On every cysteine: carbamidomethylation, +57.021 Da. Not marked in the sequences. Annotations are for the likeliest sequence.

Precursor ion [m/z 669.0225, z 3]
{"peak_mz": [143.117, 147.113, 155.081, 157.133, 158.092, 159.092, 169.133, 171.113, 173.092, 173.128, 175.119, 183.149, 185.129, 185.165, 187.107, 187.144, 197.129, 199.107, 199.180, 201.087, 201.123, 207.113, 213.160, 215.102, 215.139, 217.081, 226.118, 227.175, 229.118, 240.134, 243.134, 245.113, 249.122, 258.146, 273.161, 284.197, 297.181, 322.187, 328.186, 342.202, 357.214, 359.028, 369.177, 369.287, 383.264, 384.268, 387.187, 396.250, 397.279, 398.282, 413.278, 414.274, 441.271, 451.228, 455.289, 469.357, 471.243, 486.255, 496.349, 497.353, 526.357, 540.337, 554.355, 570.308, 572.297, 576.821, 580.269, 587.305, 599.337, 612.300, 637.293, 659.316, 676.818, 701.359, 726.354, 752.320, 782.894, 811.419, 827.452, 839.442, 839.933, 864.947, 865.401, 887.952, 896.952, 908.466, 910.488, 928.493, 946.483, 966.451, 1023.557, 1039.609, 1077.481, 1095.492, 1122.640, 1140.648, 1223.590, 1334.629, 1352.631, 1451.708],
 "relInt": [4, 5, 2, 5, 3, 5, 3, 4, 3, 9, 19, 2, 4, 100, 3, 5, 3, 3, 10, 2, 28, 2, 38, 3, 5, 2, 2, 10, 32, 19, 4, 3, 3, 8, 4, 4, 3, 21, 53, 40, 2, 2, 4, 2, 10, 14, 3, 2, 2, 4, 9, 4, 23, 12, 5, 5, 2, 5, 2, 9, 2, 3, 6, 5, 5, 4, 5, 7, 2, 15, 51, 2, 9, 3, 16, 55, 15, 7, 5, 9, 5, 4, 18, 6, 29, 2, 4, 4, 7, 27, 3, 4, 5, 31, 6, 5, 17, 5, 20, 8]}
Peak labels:
mz,ion
158.092,y1-17
175.119,y1
185.165,a2
187.107,internal VD-28
187.144,internal TI-28
197.129,internal TI-18
199.180,internal LL-28
201.123,internal DL-28
213.160,b2
215.102,internal VD
215.139,internal TI
226.118,y3^2+
227.175,internal LL
229.118,internal DL
240.134,internal EK-18
258.146,internal EK
322.187,y2
328.186,b3
342.202,internal DLL
357.214,internal VEK
369.177,internal EKE-18
387.187,internal EKE
413.278,a4
441.271,b4
451.228,y3
455.289,internal LLVE
486.255,internal VEKE
526.357,a5
554.355,b5
580.269,y4
612.300,y10^2+
637.293,y5
676.818,y11^2+
726.354,y12^2+
752.320,y6
782.894,y13^2+
839.442,y14^2+
865.401,y7
887.952,y15-18^2+
896.952,y15^2+
946.483,y16^2+
966.451,y8
1039.609,b9
1077.481,y9-18
1095.492,y9
1122.640,b10-18
1140.648,b10
1223.590,y10
1334.629,y11-18
1352.631,y11
1451.708,y12
Candidate: LVDLLVEKETIDGEEFR (prob. 99%)
Modified residues: none
Precursor error: +2.1 ppm
Intensity explained: 81%
Bonds covered: 16 of 16
Precursor neutral mass: 2004.046 Da

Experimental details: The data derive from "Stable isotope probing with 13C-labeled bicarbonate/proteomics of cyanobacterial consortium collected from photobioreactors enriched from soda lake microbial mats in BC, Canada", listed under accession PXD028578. Species: Phormidium sp. OSCR. Experimental condition: material: cell pellet; treatment: 13C-bicarbonate (2% 13C); setting: stirred photobioreactor, 16:8 h light:dark. Protease used: trypsin. Acquisition details: instrument Q Exactive, fragmentation HCD.